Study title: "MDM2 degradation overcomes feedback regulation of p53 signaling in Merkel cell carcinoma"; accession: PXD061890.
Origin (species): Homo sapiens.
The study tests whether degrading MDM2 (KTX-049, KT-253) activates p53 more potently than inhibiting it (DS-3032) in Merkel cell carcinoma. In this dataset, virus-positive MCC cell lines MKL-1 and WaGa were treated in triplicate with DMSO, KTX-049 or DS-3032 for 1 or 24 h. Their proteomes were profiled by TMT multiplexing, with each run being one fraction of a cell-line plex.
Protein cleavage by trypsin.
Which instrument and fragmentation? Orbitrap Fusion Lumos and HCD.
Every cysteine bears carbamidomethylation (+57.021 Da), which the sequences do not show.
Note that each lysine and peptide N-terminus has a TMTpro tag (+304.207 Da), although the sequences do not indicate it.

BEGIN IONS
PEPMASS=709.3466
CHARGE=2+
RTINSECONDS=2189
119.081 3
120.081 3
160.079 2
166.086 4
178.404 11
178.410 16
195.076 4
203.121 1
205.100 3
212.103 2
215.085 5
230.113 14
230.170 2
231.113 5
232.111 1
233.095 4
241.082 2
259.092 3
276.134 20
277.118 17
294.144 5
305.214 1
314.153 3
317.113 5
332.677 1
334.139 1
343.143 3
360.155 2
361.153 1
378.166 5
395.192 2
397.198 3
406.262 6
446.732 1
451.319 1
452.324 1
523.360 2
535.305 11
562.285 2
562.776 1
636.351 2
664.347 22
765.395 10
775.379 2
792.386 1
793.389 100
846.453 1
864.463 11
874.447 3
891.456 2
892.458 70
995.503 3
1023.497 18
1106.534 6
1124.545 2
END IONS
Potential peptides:
#1 TEEEVMTQF, firm, 99%
Formula: C55[13C]7H97N11[15N]2O22S | Monoisotopic mass: 1416.6767 Da | Organism: Homo sapiens | Specificity: one end was not made by the enzyme | Order taken from the database: none
Annotation: F immonium = 120.08, y1 = 166.09, internal MT-CO = 205.10, internal TQ-H2O = 212.10, internal MT-H2O = 215.09, internal TQ = 230.11, internal MT = 233.10, internal EE-H2O = 241.08, internal EE = 259.09, y2-H2O = 276.13, y2-NH3 = 277.12, y2 = 294.14, whole tag = 305.21, internal MTQ-H2O = 343.14, internal MTQ = 361.15, y3-NH3 = 378.17, y3 = 395.19, b1 = 406.26, b2 = 535.31, a3 = 636.35, b3 = 664.35, a4 = 765.40, b4-H2O = 775.38, b4 = 793.39, a5 = 864.46, b5-H2O = 874.45, b5 = 892.46, a6 = 995.50, b6 = 1023.50, b7-H2O = 1106.53, b7 = 1124.55